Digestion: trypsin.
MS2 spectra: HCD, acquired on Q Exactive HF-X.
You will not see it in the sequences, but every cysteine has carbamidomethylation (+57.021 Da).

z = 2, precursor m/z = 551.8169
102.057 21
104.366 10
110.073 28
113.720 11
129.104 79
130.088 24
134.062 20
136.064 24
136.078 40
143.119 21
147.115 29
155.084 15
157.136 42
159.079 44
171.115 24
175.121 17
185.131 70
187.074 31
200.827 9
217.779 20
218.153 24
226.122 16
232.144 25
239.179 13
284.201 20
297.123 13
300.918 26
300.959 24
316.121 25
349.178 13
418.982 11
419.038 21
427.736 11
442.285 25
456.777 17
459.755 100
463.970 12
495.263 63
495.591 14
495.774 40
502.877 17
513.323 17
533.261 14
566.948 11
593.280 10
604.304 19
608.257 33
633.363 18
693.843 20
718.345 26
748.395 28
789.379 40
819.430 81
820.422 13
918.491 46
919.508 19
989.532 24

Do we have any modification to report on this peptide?
No modification to report.

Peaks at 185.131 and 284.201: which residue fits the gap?
A difference of 99.070 is observed; it matches valine (V), residue mass 99.068.

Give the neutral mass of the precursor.
1101.619 Da = 2 × (m/z − 1.00728).

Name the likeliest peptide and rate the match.
IAVADKASAEK
Est. probability: 0.99
Close rivals: none

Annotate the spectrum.
102.057  imm(E)
129.104  y_1-H2O+
130.088  y_1-NH3+
147.115  y_1+
157.136  a_2+
185.131  b_2+
284.201  b_3+
459.755  y_9++
633.363  y_6+
748.395  y_7+
819.430  y_8+
918.491  y_9+
989.532  y_10+

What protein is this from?
peptidylprolyl isomerase (BTBSAS_90081, A0A1D2KYS8, Brochothrix thermosphacta), residues 156 to 166.

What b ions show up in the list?
b2 and b3.

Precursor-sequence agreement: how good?
We calculate m/z 551.8088, so the error is +14.7 ppm.

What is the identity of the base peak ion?
The ion y_9++ accounts for m/z 459.755: the last 9 residues (VADKASAEK), charge 2+.